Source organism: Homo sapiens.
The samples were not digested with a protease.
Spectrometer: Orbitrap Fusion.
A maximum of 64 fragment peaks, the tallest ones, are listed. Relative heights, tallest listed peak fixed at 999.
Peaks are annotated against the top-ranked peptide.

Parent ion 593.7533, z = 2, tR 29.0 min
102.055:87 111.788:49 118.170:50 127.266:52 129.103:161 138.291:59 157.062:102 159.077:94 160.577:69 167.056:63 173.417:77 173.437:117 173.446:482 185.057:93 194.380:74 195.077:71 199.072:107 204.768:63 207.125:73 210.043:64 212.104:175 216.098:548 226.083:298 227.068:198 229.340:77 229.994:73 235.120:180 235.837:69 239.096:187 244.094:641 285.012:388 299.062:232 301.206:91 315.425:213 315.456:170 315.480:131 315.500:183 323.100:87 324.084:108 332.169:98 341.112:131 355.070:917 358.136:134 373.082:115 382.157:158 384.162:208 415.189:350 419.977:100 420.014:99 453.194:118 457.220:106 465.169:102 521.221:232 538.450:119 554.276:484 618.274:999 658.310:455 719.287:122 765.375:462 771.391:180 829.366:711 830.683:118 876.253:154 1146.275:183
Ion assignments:
y_3	384.16
y_4	521.22
y_5	618.27
y_7	829.37
y_7 2+	415.19
b_2	244.09
b_3	358.14
y_4-CH4SO	457.22
y_5-CH4SO	554.28
y_7-CH4SO	765.38
b_2-H2O	226.08
b_2-NH3	227.07
b_3-NH3	341.11
a_2	216.10
int(PHM[Oxidation])	382.16
int(PHM[Oxidation]A)	453.19
immonium E	102.06
Candidate: NENPNPHM[Oxidation]AF (0.99)
Modified residues: oxidation on M8
Calculated monoisotopic mass: 1185.4873 Da
Mass error: +4.0 ppm
Share of listed intensity explained: 45%
Protein: Myotubularin-related protein 13 (SBF2, Q86WG5)
Protein's organism: Homo sapiens
Measured neutral mass: 1185.492 Da